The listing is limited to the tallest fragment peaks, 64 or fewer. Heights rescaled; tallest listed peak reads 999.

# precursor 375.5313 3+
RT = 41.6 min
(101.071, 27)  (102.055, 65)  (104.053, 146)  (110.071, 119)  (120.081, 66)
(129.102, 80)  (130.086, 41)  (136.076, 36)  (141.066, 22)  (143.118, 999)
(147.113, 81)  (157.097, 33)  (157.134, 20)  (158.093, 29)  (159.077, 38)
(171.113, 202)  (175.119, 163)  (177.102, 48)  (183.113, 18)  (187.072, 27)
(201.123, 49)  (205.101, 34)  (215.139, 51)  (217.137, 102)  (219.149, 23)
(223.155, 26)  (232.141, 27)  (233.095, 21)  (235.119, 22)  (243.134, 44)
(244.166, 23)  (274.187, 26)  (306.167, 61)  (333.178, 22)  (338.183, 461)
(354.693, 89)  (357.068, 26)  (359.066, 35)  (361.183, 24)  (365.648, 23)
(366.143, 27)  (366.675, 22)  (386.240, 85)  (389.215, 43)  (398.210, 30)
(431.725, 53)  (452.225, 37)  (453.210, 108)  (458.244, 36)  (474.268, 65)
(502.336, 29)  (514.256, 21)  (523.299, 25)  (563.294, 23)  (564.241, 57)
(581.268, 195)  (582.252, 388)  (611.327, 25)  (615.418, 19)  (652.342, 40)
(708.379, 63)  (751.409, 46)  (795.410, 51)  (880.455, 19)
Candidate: MLEVEHPAAK
Match confidence: 0.99
Backbone bonds with an ion: 6 of 9; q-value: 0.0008; Observed mass: 1123.572 Da
Peak labels: [(147.113, "y1"), (386.240, "y4"), (523.299, "y5"), (652.342, "y6"), (751.409, "y7"), (880.455, "y8"), (129.102, "y1-H2O"), (130.086, "y1-NH3"), (201.123, "y2-NH3"), (431.725, "y8-H2O++"), (217.137, "a2"), (102.055, "immonium E"), (104.053, "immonium M"), (110.071, "immonium H")]

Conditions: Conditions of this sample: organism: Phelipanche ramosa; material: seeds. The protease here was trypsin. Tandem mass spectra were obtained on Orbitrap Exploris 240 by means of HCD fragmentation.